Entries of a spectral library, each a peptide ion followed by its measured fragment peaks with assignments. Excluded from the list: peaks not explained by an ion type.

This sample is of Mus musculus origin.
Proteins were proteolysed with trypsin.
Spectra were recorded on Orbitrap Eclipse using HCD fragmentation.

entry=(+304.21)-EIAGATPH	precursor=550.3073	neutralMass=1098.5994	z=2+
idx,peak_mz,Abund,Ion
1,110.071,2790,imm H
2,156.077,9198,y1
3,235.119,9696,y2-18
4,253.130,9999,y2
5,305.215,633,cleaved tag
6,336.167,265,y3-18
7,354.178,424,y3
8,406.262,981,a1
9,434.257,4699,b1
10,464.226,228,y5-18
11,482.236,307,y5
12,519.347,886,a2
13,529.330,250,b2-18
14,541.303,605,prec-18^2+
15,547.342,3725,b2
16,590.383,368,a3
17,618.378,3425,b3
18,675.400,6933,b4
19,718.442,2446,a5
20,746.437,7987,b5
21,819.490,1316,a6
22,829.474,2418,b6-18
23,847.484,4519,b6
Confidence: 0.99

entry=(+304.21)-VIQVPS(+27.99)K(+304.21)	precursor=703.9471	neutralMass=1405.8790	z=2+
idx,peak_mz,Abund,Ion
1,242.150,405,int IQ
2,305.214,2057,cleaved tag
3,341.218,217,int IQV
4,376.288,2707,a1
5,404.283,6020,b1
6,451.320,1288,y1
7,489.373,282,a2
8,517.367,3257,b2
9,548.336,1196,y2-18
10,566.347,219,y2
11,617.431,635,a3
12,645.393,141,y3-18
13,645.426,7367,b3
14,663.400,9999,y3
15,695.433,183,prec-17^2+
16,716.499,992,a4
17,744.494,5624,b4
18,762.468,2179,y4
19,873.500,567,y5-17
20,890.526,745,y5
21,1003.610,1371,y6
Confidence: 0.90

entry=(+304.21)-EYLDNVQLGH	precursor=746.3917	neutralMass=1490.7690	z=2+
idx,peak_mz,Abund,Ion
1,110.071,4060,imm H
2,156.077,9999,y1
3,195.088,1472,y2-18
4,213.098,7587,y2
5,214.155,250,int QL-28
6,228.134,327,int VQ
7,229.118,273,int LD
8,230.077,629,int DN
9,242.150,247,int QL
10,299.171,270,int QLG
11,305.215,800,cleaved tag
12,308.171,292,y3-18
13,326.182,2245,y3
14,343.161,365,int LDN
15,392.182,280,int YLD
16,406.262,690,a1
17,434.257,3288,b1
18,436.231,678,y4-18
19,437.214,1432,y4-17
20,454.241,373,y4
21,553.309,269,y5
22,569.325,735,a2
23,597.320,4155,b2
24,667.352,306,y6
25,682.409,643,a3
26,710.404,3215,b3
27,825.431,6308,b4
28,911.479,821,a5
29,921.462,323,b5-18
30,922.450,269,b5-17
31,939.474,9350,b5
32,1010.547,1457,a6
33,1020.531,274,b6-18
34,1038.542,4121,b6
35,1039.532,293,b6 isotope
36,1138.605,539,a7
37,1149.572,422,b7-17
38,1166.600,2617,b7
39,1279.683,397,b8
Confidence: 0.99